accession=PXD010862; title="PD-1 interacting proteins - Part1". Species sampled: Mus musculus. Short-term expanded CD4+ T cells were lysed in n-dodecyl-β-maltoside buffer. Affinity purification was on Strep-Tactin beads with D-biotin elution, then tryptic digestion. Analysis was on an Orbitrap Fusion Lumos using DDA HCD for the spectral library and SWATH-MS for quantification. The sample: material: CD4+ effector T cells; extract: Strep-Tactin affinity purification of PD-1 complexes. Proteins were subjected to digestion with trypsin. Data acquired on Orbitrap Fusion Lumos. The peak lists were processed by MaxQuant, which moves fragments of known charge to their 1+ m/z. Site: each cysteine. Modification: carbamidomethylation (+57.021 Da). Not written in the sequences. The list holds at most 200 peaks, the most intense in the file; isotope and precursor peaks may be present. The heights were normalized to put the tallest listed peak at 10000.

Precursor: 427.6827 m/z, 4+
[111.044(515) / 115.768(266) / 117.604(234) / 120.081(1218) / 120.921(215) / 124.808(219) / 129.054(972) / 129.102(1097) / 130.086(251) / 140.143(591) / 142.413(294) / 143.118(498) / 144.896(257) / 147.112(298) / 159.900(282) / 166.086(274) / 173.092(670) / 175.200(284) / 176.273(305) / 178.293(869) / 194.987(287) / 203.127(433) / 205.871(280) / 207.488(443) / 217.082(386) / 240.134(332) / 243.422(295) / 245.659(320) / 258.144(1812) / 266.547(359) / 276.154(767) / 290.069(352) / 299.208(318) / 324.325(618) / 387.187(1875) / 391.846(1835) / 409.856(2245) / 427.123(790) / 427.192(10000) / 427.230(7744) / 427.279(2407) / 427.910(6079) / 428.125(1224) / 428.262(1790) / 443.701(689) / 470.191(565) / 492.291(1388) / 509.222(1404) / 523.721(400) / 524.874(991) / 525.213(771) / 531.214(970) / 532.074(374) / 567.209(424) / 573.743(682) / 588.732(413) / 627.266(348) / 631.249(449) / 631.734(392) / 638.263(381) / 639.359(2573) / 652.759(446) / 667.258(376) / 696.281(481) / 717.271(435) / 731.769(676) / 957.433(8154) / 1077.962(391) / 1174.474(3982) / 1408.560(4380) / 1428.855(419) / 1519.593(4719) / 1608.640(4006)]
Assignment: VAEFTTNLMEEEEK, carrying a calcium ion in place of two protons (+37.947 Da) at an undetermined site (40%)
Peak annotations: 1519.59: y12-H2O, 1408.56: y11, 1608.64: y13, 1174.47: b10, 387.19: y3-H2O, 258.14: y2-H2O, 120.08: Imm-F, 129.10: y1-H2O, 276.15: y2, 143.12: a2, 631.25: y10(2+), 147.11: y1, 130.09: y1-NH3